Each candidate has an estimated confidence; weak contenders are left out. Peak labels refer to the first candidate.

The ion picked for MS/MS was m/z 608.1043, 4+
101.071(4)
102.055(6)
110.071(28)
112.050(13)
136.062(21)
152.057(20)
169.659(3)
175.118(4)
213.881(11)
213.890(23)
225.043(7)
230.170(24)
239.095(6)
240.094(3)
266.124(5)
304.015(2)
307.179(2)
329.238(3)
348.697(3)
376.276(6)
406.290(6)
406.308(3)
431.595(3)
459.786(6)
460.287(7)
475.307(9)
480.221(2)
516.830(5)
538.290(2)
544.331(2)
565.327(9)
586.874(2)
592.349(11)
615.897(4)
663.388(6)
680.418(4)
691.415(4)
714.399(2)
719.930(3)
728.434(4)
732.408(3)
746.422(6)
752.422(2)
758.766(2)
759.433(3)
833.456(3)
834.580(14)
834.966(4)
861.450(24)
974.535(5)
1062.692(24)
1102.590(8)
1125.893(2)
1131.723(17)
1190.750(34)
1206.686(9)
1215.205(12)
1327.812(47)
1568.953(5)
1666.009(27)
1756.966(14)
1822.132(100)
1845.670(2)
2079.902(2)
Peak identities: immonium Q (101.07) | immonium E (102.06) | immonium H (110.07) | whole tag (230.17) | b(1) (329.24) | y(1) (376.28) | y(4)(2+) (475.31) | b(3) (544.33) | y(6)-H2O(2+) (586.87) | b(5)-H2O (714.40) | y(8)-NH3(2+) (719.93) | y(8)(2+) (728.43) | b(5) (732.41) | a(6) (833.46) | y(3) (834.58) | b(6) (861.45) | b(7) (974.54) | y(5) (1062.69) | b(8) (1102.59) | y(6) (1190.75) | prec(2+) (1215.21) | y(7) (1327.81) | y(9) (1568.95)
Call: [+229.1629]-VTNSTELQHQLDK[+229.1629]TK[+229.1629] (99%)
Modifications: a TMT 6/10/11-plex tag on the N-terminus, a TMT 6/10/11-plex tag on K13 and a TMT 6/10/11-plex tag on K15 | Calculated mass: 2428.3894 Da | Error: -0.5 ppm | Matched intensity: 41% | Bonds covered: 11 of 14 | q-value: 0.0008 | Source protein: Early endosome antigen 1 (EEA1, Q15075) | Protein's organism: Homo sapiens | Residues whose order the peaks leave open: T2-N3, S4-T5, K13-T14

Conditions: organism=Homo sapiens. Digest: trypsin. The mass spectrometer used for acquisition was Q Exactive HF-X. The software merged each recognised isotope cluster into one peak at charge 1.